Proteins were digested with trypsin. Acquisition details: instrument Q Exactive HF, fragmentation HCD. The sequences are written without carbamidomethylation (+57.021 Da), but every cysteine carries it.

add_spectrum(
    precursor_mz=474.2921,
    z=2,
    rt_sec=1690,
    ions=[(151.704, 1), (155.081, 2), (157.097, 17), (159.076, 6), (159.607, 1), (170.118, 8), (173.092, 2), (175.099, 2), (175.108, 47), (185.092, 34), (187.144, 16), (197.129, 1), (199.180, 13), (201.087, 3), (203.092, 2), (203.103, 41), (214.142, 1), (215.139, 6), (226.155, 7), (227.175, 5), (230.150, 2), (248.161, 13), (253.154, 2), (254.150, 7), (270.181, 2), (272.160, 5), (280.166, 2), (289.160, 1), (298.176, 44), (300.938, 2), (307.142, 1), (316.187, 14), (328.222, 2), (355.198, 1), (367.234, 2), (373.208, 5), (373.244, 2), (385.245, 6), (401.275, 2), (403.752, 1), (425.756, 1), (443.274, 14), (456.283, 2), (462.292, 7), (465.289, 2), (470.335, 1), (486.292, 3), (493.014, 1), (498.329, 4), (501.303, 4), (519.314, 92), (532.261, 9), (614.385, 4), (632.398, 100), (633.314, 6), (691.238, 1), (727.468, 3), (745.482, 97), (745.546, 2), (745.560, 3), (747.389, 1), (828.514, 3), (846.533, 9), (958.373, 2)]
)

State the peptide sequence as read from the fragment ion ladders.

Neutral precursor mass: 946.570 Da, from m/z 474.2921 at charge 2+.

Reading the y ions from the C-terminus, with water plus a proton (19.018) as the start:
y2 248.161: +229.143 = maybe K + T; order not shown
y(n) 462.292: +214.131 = maybe L/I + T; order not shown
y(n) 519.314: +57.022 = G
y(n) 632.398: +113.084 = L/I
y(n) 745.482: +113.084 = L/I
y(n) 846.533: +101.051 = T
What is left from the last y ion to MH+: 101.04 = T

b series, N-terminal residue first, counted from a proton (1.007):
b2 203.103: +202.096 = maybe A + M, or T + T; order not shown
b3 316.187: +113.084 = L/I
b5 486.292: +170.105 = maybe A + V, or G + L/I; order not shown
Gap from the last b ion to MH+ - H2O: 443.27 = an unread stretch

That gives TTLLG[gap 214.131][gap 229.143]; these steps do not settle the rest. L = Leu or Ile.

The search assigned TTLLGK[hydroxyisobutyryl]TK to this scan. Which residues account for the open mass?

The gap of 214.131 is K[hydroxyisobutyryl], calculated 214.132.
The gap of 229.143 is TK, calculated 229.143.
Calculated mass 946.570 Da; observed 946.570 Da.

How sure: 90%
Explained peaks: 632.398 y(5)+ | 745.482 y(6)+ | 519.314 y(4)+ | 175.108 a(2)+ | 298.176 b(3)-H2O+ | 203.103 b(2)+ | 185.092 b(2)-H2O+ | 187.144 internal TL-CO | 316.187 b(3)+ | 248.161 y(2)+ | 199.180 internal LL-CO | 846.533 y(7)+ | 462.292 y(3)+ | 385.245 internal LGK[hydroxyisobutyryl] | 215.139 internal TL | 373.208 internal GK[hydroxyisobutyryl]T | 272.160 internal GK[hydroxyisobutyryl] | 227.175 internal LL | 498.329 internal LLGK[hydroxyisobutyryl] | 501.303 y(4)-H2O+ | 614.385 y(5)-H2O+ | 486.292 b(5)+ | 828.514 y(7)-H2O+ | 727.468 y(6)-H2O+ | 465.289 precursor-H2O++ | 373.244 y(6)++ | 328.222 internal TLL | 230.150 y(2)-H2O+ | 355.198 internal GK[hydroxyisobutyryl]T-H2O | 197.129 internal TL-H2O